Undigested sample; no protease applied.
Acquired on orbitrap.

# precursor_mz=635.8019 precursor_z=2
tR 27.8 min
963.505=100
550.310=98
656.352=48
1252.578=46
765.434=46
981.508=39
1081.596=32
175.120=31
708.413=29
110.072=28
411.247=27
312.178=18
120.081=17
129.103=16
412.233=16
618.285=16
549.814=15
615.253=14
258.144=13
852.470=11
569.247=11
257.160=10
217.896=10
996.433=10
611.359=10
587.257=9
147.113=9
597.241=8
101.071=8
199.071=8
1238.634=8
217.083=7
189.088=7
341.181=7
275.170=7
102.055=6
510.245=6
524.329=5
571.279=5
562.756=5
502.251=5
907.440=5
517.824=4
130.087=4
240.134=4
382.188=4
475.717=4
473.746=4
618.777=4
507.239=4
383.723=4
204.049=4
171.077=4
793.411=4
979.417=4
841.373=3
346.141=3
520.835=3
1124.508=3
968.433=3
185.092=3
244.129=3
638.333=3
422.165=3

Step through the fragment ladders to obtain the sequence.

The neutral mass is 1269.589 Da for the 2+ precursor at m/z 635.8019.

y series (read from the C-terminus; start 19.018, water plus a proton):
y1 147.113: +128.095 = K
y2 275.170: +128.057 = Q
y3 412.233: +137.063 = H
y5 656.352: +244.119 = possibly F + P, or L/I + M (order not shown)
y6 793.411: +137.059 = H
y7 907.440: +114.029 = N
MH+ exceeds the last y ion by 363.16, corresponding to an unassigned stretch

b series, N-terminal residue first, counted from a proton (1.007):
b2 217.083: +216.076 = possibly C + L/I, or D + T, or E + S (order not shown)
b 615.253: +398.170 = an unassigned stretch
b 996.433: +381.180 = an unassigned stretch
b 1124.508: +128.075 = Q
Gap from the last b ion to MH+ - H2O: 128.08 = K

Given the precursor mass, the b ion at 217.083 and the y ion at 907.440 break bonds that are 147.08 apart: F

Result: (216.076 Da)FNH(244.119 Da)HQK, incomplete where a mass is shown.

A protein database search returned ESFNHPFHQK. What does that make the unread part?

216.076 = ES (calculated 216.075)
244.119 = PF (calculated 244.121)
Its calculated mass is 1269.589 Da, and the precursor gives 1269.589.

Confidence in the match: 0.99
Peaks accounted for: 656.352 [y5] | 110.072 [immonium H] | 120.081 [immonium F] | 129.103 [y1-H2O] | 412.233 [y3] | 615.253 [b5] | 258.144 [y2-NH3] | 257.160 [y2-H2O] | 996.433 [b8] | 587.257 [a5] | 147.113 [y1] | 597.241 [b5-H2O] | 101.071 [immonium Q] | 199.071 [b2-H2O] | 217.083 [b2] | 189.088 [a2] | 275.170 [y2] | 102.055 [a1] | 510.245 [internal PFHQ] | 571.279 [y9^2] | 562.756 [b9^2] | 907.440 [y7] | 130.087 [y1-NH3] | 382.188 [internal HPF] | 793.411 [y6] | 979.417 [b8-NH3] | 841.373 [b7-H2O] | 346.141 [b3-H2O] | 1124.508 [b9] | 968.433 [a8]